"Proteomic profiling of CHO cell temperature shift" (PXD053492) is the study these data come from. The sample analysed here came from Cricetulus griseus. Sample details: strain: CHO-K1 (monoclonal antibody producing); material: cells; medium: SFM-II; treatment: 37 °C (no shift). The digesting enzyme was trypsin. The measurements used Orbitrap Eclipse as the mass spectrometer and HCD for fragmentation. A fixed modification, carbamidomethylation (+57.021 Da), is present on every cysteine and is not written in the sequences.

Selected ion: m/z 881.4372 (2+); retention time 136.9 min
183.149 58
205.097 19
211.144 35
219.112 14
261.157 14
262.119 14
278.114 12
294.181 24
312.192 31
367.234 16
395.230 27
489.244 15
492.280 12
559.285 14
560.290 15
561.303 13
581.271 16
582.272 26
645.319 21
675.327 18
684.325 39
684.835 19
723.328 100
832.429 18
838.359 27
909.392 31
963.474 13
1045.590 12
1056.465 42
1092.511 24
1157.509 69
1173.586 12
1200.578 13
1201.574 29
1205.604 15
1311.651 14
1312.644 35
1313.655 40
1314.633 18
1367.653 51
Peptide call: (pyro)-QGLLPLTFADPSDYNK (confident)
Modified residues: cyclisation to pyroglutamate on the N-terminus; Chemical formula: C81H120N18O26; Calculated mass: 1760.8621 Da; Precursor error: -1.3 ppm; Bond coverage: 8 of 15; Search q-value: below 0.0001; Order not shown by the fragments: Q1-L4, P11-Y14, N15-K16
Annotated peaks: 183.149 [int(LP-CO)] | 211.144 [int(LP)] | 219.112 [int(FA)] | 261.157 [y2] | 278.114 [int(YN)] | 294.181 [int(PLT-H2O)] | 312.192 [int(PLT)] | 367.234 [a4] | 395.230 [b4] | 492.280 [b5] | 675.327 [y12-H2O^2] | 684.325 [y12^2] | 723.328 [y6] | 838.359 [y7] | 909.392 [y8] | 1056.465 [y9] | 1157.509 [y10] | 1205.604 [b12-H2O] | 1367.653 [y12]